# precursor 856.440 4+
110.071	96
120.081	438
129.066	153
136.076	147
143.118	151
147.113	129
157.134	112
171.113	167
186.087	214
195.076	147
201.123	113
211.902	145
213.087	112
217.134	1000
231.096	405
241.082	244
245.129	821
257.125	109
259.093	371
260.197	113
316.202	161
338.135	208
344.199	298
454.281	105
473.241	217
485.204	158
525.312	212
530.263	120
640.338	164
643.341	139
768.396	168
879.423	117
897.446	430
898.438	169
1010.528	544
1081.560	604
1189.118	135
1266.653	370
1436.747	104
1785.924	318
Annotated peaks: 147.11 (y1); 260.20 (y2); 454.28 (y4); 525.31 (y5); 640.34 (y6); 768.40 (y7); 897.45 (y8); 1010.53 (y9); 1081.56 (y10); 1266.65 (y12); 1436.75 (y14); 259.09 (b2); 879.42 (y8-H2O); 241.08 (b2-H2O); 338.14 (b3-H2O); 485.20 (b4-H2O); 231.10 (a2); 129.07 (int(AG)); 143.12 (int(GI-CO)); 171.11 (int(GI)); 186.09 (int(GQ)); 217.13 (int(PF-CO)); 245.13 (int(PF)); 257.13 (int(GQA)); 344.20 (int(PFV)); 473.24 (int(EPFV)); 530.26 (int(PFVEG)); 643.34 (int(PFVEGI)); 110.07 (H immonium); 120.08 (F immonium)
Assignment: EEPFVEGIFTIFGHGNVLGIGQALEQDAGHLK
Estimated probability: 90%
PTMs: none
Molecular formula: C156H236N40O47
Calculated mass: 3421.7307 Da
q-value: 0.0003
Protein match: 3D-(3,5/4)-trihydroxycyclohexane-1,2-dione hydrolase (iolD, P42415)
Residues the ladder does not order: P3-L18, G19-I20, G21-Q22, G29-H30

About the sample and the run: Sampled organism(s): Bacillus subtilis subsp. subtilis str. 168. Recorded for this sample: strain: 168. The sample was digested using trypsin. The experiment used Q Exactive as its mass spectrometer.